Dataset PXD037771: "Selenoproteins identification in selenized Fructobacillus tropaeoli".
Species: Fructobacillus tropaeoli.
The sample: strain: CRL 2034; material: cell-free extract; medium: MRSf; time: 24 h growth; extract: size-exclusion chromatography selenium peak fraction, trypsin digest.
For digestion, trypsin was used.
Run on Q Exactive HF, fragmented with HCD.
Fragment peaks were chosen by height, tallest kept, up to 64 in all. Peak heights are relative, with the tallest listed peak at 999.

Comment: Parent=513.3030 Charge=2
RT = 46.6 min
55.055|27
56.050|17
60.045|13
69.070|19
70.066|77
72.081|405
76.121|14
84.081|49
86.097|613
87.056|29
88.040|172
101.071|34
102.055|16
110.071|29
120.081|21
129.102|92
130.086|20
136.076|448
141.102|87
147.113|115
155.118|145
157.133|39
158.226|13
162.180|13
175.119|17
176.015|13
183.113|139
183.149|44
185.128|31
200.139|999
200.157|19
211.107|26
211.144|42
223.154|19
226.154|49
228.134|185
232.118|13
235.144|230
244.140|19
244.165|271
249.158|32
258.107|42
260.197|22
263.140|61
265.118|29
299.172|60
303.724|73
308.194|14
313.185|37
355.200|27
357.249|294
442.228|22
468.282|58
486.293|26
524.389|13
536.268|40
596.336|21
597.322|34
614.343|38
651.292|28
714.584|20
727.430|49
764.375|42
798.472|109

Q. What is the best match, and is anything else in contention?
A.
1. NIAIQEPIK (confident)

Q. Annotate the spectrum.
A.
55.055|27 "n/a"
56.050|17 "n/a"
60.045|13 "n/a"
69.070|19 "n/a"
70.066|77 "imm. P"
72.081|405 "n/a"
76.121|14 "n/a"
84.081|49 "imm. K-NH3"
86.097|613 "imm. L/I"
87.056|29 "a1"
88.040|172 "n/a"
101.071|34 "imm. Q"
102.055|16 "imm. E"
110.071|29 "n/a"
120.081|21 "n/a"
129.102|92 "y1-H2O"
130.086|20 "y1-NH3"
136.076|448 "n/a"
141.102|87 "n/a"
147.113|115 "y1"
155.118|145 "n/a"
157.133|39 "int. IA-CO"
158.226|13 "n/a"
162.180|13 "n/a"
175.119|17 "n/a"
176.015|13 "n/a"
183.113|139 "n/a"
183.149|44 "int. PI-CO"
185.128|31 "int. IA"
200.139|999 "a2"
200.157|19 "n/a"
211.107|26 "b2-NH3"
211.144|42 "int. PI"
223.154|19 "n/a"
226.154|49 "n/a"
228.134|185 "b2"
232.118|13 "n/a"
235.144|230 "n/a"
244.140|19 "n/a"
244.165|271 "n/a"
249.158|32 "n/a"
258.107|42 "int. QE"
260.197|22 "y2"
263.140|61 "n/a"
265.118|29 "n/a"
299.172|60 "b3"
303.724|73 "n/a"
308.194|14 "n/a"
313.185|37 "int. AIQ"
355.200|27 "n/a"
357.249|294 "y3"
442.228|22 "int. AIQE"
468.282|58 "y4-H2O"
486.293|26 "y4"
524.389|13 "n/a"
536.268|40 "n/a"
596.336|21 "y5-H2O"
597.322|34 "y5-NH3"
614.343|38 "n/a"
651.292|28 "n/a"
714.584|20 "n/a"
727.430|49 "y6"
764.375|42 "n/a"
798.472|109 "y7"

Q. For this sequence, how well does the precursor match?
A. The calculated m/z comes out at 513.3031, for an error of -0.2 ppm.

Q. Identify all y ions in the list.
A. y1, y2, y3, y4, y6 and y7.